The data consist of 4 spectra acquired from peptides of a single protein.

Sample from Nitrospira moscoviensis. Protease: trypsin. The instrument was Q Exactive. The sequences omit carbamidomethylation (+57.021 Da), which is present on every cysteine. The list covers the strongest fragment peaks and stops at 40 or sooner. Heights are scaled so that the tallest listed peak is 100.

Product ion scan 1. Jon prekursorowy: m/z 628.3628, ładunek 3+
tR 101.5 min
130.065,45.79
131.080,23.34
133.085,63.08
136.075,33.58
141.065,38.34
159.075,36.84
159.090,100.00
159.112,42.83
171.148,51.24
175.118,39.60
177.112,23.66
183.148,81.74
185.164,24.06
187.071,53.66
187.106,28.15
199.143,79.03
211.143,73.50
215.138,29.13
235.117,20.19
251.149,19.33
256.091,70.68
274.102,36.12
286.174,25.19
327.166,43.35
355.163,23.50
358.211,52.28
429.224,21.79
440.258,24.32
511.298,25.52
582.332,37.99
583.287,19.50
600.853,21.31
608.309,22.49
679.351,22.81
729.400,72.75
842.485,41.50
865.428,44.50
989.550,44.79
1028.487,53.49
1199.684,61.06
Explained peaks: 440.258: y(4), 511.298: y(5), 582.332: y(6), 729.400: y(7), 842.485: y(8), 989.550: y(9), 1199.684: y(11), 187.071: b(2), 274.102: b(3), 256.091: b(3)-H2O, 355.163: b(4)-H2O, 159.075: a(2), 286.174: int SVV, 358.211: int PLF
ID: ADSVVVLPLFLFAAGHVK
Assignment confidence: firm
Competing matches: none
Probable second peptide in the scan: GTWDFLHYWANVGYR, charge 3, m/z 628.96; its peaks: 175.118: y(1), 608.309: y(5), 679.351: y(6), 865.428: y(7), 1028.487: y(8)

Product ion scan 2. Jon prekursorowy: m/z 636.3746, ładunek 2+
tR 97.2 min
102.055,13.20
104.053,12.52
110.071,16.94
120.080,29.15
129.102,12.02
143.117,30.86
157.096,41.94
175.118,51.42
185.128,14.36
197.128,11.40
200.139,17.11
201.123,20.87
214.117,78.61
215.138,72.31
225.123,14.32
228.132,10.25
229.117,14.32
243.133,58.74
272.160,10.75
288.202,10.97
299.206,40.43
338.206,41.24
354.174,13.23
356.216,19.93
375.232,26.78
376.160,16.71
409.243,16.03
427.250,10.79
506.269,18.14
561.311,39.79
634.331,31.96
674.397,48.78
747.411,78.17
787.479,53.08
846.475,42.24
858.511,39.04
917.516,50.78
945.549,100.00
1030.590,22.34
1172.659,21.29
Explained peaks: 175.118: y(1), 288.202: y(2), 375.232: y(3), 561.311: y(4), 674.397: y(5), 787.479: y(6), 858.511: y(7), 945.549: y(8), 157.096: b(2), 214.117: b(3), 129.102: a(2), 185.128: int AL, 201.123: int LS, 228.132: int GGL, 272.160: int LSA
ID: VGGLSALLWSLR
Assignment confidence: firm
Competing matches: none

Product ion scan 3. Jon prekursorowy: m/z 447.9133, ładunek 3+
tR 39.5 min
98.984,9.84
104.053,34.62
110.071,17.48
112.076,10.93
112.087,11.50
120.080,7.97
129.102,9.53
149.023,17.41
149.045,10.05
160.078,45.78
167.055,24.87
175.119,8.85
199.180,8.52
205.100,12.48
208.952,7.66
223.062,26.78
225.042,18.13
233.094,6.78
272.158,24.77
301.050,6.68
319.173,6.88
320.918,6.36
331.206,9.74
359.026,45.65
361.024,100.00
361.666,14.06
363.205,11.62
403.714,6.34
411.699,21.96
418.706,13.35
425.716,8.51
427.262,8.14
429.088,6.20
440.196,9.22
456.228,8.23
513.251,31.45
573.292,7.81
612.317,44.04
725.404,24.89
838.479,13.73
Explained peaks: 175.119: y(1), 319.173: y(3), 456.228: y(4), 513.251: y(5), 612.317: y(6), 725.404: y(7), 363.205: y(7)++, 838.479: y(8), 233.094: b(2), 205.100: a(2), 272.158: int TGL, 104.053: immonium M, 110.071: immonium H, 112.087: immonium R-NH3
ID: MTTGLLIVGHGSR
Assignment confidence: firm
Competing matches: none

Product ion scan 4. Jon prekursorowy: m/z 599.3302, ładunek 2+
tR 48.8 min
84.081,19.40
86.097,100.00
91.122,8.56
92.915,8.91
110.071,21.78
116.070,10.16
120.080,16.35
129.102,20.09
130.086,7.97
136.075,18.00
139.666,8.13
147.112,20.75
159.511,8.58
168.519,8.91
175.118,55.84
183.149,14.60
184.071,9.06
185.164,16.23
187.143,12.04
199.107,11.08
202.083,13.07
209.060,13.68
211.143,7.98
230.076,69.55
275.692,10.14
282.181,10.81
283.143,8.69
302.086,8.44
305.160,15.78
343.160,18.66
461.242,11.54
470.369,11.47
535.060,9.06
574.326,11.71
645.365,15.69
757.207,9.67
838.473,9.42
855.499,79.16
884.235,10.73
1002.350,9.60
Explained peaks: 175.118: y(1), 461.242: y(4), 574.326: y(5), 645.365: y(6), 855.499: y(8), 230.076: b(2), 343.160: b(3), 838.473: y(8)-NH3, 202.083: a(2), 183.149: int IP-CO, 211.143: int IP, 282.181: int PLA, 86.097: immonium L/I
ID: NDIPLALSQAR
Assignment confidence: firm
Competing matches: none

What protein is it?
Sirohydrochlorin cobaltochelatase (cbiX, A0A0K2GAX3).

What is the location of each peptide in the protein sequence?
MTTGLLIVGHGSR (1-13), ADSVVVLPLFLFAAGHVK (60-77), NDIPLALSQAR (78-88), VGGLSALLWSLR (270-281).

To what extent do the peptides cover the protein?
The peptides cover 54 of the 393 residues, i.e. 14%.